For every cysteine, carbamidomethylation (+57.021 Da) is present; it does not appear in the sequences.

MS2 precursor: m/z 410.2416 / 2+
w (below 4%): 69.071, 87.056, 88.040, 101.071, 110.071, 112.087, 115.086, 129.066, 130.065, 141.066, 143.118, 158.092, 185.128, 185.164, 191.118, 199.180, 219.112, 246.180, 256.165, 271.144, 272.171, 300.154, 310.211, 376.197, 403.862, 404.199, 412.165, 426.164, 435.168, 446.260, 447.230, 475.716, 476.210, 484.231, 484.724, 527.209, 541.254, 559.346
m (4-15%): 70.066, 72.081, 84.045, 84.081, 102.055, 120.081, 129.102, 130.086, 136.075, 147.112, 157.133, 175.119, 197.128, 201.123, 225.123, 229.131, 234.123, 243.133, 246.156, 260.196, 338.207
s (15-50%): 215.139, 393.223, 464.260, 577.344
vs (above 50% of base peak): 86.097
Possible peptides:
1. ELLAFAR - 0.99
Chemical formula: C38H62N10O10
Calculated monoisotopic mass: 818.4650 Da
Precursor error: +4.4 ppm
Intensity explained: 65%
Bonds covered: 5 of 6
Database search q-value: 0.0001
Neutral mass: 818.469 Da
Explained peaks:
84.045: Imm-E-H2O
86.097: Imm-L/I
102.055: a1+
112.087: Imm-R-NH3
120.081: Imm-F
157.133: int LA-CO
158.092: y1-NH3+
175.119: y1+
185.128: int LA
191.118: int AF-CO
215.139: a2+
219.112: int AF
225.123: b2-H2O+
229.131: y2-NH3+
243.133: b2+
246.156: y2+
338.207: b3-H2O+
376.197: y3-NH3+
393.223: y3+
447.230: y4-NH3+
464.260: y4+
577.344: y5+

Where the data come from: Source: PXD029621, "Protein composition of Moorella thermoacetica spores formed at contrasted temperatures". The sample was taken from Moorella thermoacetica ATCC 39073. Recorded for this sample: strain: ATCC 39073; material: spores; treatment: sporulation at 55 °C; medium: meat liver agar; extract: total spore protein extract. The proteins underwent trypsin digestion. Instrument = Exactive Plus; fragmentation = HCD.